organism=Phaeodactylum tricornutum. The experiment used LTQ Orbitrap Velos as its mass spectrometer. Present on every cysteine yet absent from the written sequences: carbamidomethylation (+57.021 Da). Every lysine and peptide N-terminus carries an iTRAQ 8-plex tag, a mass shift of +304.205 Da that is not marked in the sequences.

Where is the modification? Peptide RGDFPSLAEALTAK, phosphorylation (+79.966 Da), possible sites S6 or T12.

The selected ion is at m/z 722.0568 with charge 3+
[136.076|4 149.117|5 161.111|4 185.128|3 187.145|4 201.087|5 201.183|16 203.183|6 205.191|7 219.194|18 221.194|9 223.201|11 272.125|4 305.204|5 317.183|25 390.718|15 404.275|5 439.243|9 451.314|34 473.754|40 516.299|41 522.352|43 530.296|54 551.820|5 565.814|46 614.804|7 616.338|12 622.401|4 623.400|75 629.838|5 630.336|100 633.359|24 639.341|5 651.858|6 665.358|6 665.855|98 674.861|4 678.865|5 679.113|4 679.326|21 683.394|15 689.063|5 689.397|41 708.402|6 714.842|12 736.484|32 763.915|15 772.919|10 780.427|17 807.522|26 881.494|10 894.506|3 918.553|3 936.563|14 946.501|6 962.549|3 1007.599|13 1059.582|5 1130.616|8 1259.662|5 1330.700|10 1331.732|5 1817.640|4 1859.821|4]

For y3 at 623.400, y4 at 736.484 and y5 at 807.522, S6 gives a match and placement on T12 gives none. The peptide is RGDFPS(+79.97)LAEALTAK; the site is S6.

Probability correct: 99%
Marked peaks: [(451.314, "y1 +K"), (522.352, "y2 +A"), (623.400, "y3 +T"), (736.484, "y4 +L"), (807.522, "y5 +A"), (936.563, "y6 +E"), (1007.599, "y7 +A"), (633.359, "b3 +RGD"), (317.183, "b3^2"), (780.427, "b4 +F"), (390.718, "b4^2"), (439.243, "b5^2 +P"), (614.804, "b8^2 +S(+79.97)LA"), (679.326, "b9^2 +E"), (714.842, "b10^2 +A"), (918.553, "y6-H2O"), (616.338, "b3-NH3"), (946.501, "b6-H3PO4"), (473.754, "b6-H3PO4^2"), (1059.582, "b7-H3PO4"), (530.296, "b7-H3PO4^2"), (1130.616, "b8-H3PO4"), (565.814, "b8-H3PO4^2"), (1259.662, "b9-H3PO4"), (630.336, "b9-H3PO4^2"), (1330.700, "b10-H3PO4"), (665.855, "b10-H3PO4^2"), (772.919, "b12-H3PO4^2"), (689.397, "precursor-H3PO4^3"), (185.128, "internal-LA"), (201.087, "internal-AE"), (272.125, "internal-AEA")]